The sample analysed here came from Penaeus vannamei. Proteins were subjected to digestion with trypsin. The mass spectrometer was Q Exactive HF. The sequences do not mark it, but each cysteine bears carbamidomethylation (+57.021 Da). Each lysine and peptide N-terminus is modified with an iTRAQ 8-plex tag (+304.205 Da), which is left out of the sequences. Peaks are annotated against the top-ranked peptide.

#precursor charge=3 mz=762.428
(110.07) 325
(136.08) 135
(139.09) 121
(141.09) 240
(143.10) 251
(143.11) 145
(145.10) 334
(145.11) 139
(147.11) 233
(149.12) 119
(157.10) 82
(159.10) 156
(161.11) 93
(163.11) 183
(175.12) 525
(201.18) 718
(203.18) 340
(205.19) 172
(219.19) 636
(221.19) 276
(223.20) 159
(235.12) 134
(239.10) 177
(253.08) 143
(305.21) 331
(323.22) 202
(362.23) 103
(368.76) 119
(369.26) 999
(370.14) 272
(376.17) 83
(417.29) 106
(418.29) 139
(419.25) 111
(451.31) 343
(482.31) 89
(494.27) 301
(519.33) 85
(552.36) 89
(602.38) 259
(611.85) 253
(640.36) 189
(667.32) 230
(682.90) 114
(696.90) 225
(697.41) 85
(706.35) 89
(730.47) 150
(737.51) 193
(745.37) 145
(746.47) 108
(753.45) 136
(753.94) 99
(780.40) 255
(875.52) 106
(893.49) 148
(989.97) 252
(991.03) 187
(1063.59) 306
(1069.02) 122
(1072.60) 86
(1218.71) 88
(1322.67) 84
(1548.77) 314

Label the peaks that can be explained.
y1 at 175.12, y5 at 667.32, y6 at 780.40, y7 at 893.49, y9 at 1063.59, y12 at 1322.67, y14 at 1548.77, b1 at 737.51, b1++ at 369.26, b3++ at 482.31, b6++ at 611.85, b7++ at 640.36, b8++ at 696.90, b9++ at 753.45, imm. Y at 136.08

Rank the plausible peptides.
KPESGDGLILYNSQR - 99%